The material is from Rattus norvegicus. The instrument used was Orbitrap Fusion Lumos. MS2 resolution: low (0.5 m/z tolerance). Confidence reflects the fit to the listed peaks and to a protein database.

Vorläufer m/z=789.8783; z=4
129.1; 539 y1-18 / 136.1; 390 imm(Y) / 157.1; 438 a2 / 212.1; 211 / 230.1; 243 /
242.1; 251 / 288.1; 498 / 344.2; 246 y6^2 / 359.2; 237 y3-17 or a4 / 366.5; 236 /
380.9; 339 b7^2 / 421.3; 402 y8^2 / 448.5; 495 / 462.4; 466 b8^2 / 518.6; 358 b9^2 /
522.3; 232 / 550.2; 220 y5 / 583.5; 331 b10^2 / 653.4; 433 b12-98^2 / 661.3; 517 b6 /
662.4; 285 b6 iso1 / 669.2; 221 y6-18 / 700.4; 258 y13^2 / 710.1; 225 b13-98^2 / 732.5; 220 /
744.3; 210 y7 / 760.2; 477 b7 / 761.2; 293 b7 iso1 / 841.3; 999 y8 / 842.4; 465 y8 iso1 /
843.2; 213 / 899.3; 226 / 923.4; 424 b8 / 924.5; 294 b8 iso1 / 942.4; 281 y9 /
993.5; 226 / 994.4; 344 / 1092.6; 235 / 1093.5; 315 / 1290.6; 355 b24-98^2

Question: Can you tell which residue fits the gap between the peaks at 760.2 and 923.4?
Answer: They sit 163.2 apart, and that matches tyrosine (Y) (residue mass 163.1).

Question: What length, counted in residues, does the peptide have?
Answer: Residue count: 28.

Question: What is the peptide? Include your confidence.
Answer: ALSDHHVYLEGT[Phospho]LLKPNM[Oxidation]VTPGHACTQK
Assignment confidence: 95%